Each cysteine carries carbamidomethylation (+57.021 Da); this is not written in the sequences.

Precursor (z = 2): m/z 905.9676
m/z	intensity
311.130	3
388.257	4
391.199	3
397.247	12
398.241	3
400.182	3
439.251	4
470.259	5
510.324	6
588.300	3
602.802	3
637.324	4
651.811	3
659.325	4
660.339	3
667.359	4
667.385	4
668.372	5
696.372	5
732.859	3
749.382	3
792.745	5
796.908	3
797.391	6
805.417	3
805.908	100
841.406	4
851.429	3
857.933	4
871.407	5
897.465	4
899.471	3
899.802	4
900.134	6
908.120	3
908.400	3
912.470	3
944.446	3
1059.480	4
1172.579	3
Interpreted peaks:
| m/z | ion |
|---|---|
| 944.446 | y8 |
| 1059.480 | y9 +D |
| 1172.579 | y10 +I |
| 805.908 | y14(2+) |
| 397.247 | b4 |
| 510.324 | b5 +I |
| 391.199 | y3-NH3 |
| 796.908 | y14-H2O(2+) |
| 797.391 | y14-NH3(2+) |
| 897.465 | parent-NH3(2+) |
| 400.182 | int(PNTS) |
| 439.251 | int(PVIE) |
| 667.359 | int(PVIEID) |
Best match: SIPVIEIDHPNTSNFK, probability 0.90
Modifications: none
Elemental formula: C81H127N21O26
Precursor error: -3.0 ppm
Intensity explained: 60%
Cleavages seen: 6 of 15
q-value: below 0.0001
Neutral mass: 1809.921 Da

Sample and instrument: Taxonomy: Flavobacterium sp. F52. Recorded for this sample: strain: DSM2064 (UW101); material: whole cells; medium: minimal A medium with xyloglucan. Proteins were cut into peptides with trypsin. Which instrument? Orbitrap Fusion.